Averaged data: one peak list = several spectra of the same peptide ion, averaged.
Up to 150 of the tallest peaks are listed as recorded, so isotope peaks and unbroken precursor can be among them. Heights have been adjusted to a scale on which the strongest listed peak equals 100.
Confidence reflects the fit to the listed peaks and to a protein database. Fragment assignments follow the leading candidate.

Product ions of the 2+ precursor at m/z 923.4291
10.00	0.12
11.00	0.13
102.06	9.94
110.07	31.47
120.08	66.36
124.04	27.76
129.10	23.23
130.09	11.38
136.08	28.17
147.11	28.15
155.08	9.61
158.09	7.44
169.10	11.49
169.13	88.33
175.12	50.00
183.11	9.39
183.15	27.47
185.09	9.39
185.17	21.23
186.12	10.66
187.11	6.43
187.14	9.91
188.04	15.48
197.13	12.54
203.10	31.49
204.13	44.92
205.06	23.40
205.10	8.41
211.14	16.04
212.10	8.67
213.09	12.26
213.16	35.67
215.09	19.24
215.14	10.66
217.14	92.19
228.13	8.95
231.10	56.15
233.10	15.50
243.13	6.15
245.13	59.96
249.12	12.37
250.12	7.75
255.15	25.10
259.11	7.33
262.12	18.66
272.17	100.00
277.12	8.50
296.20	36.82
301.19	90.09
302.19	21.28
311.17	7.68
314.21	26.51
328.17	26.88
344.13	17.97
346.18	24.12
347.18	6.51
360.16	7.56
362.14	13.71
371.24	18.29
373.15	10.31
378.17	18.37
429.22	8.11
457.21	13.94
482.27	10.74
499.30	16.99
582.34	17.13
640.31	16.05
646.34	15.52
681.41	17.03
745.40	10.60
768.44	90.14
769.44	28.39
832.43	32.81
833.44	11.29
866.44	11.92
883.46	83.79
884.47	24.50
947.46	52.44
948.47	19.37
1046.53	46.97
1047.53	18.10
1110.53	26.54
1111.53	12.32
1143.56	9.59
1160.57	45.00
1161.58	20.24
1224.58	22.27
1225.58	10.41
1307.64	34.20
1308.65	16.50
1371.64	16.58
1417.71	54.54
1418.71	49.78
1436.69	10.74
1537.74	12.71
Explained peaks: y1 = 175.12, y2 = 272.17, y3 = 371.24, y4 = 499.30, y5 = 646.34, y6 = 745.40, y7 = 832.43, y8 = 947.46, y9 = 1110.53, y10 = 1224.58, y11 = 1371.64, b2 = 245.13, b3 = 346.18, y1-17 = 158.09, y2-17 = 255.15, y4-17 = 482.27, y5-64 = 582.34, y6-64 = 681.41, y7-64 = 768.44, y8-64 = 883.46, y9-64 = 1046.53, y10-64 = 1160.57, y11-64 = 1307.64, y12-64 = 1436.69, y13-64 = 1537.74, b3-18 = 328.17, b4-18 = 457.21, a2 = 217.14, internal MTE-18 = 344.13, internal TEF-18 = 360.16, internal MTE = 362.14, internal TEF = 378.17, imm(E) = 102.06, imm(F) = 120.08, imm(Y) = 136.08, b3+i = 347.18, y7-64+i = 769.44, y7+i = 833.44, y8-64+i = 884.47, y8+i = 948.47, y9-64+i = 1047.53, y9+i = 1111.53, y10-64+i = 1161.58, y10+i = 1225.58, y11-64+i = 1308.65
Best candidate: LMTEFNYN[+0.9840]SVM[+15.9949]QVPR 0.99
Formula: C80H124N20O26S2
Calculated mass: 1844.8437 Da
Backbone bonds with an ion: 13 of 14
Source protein: Large ribosomal subunit protein uL5 (rplE, P62399)
Protein positions: 16-30
Organism: Escherichia coli

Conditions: The sample comes from Escherichia coli. How were the ions fragmented? By HCD.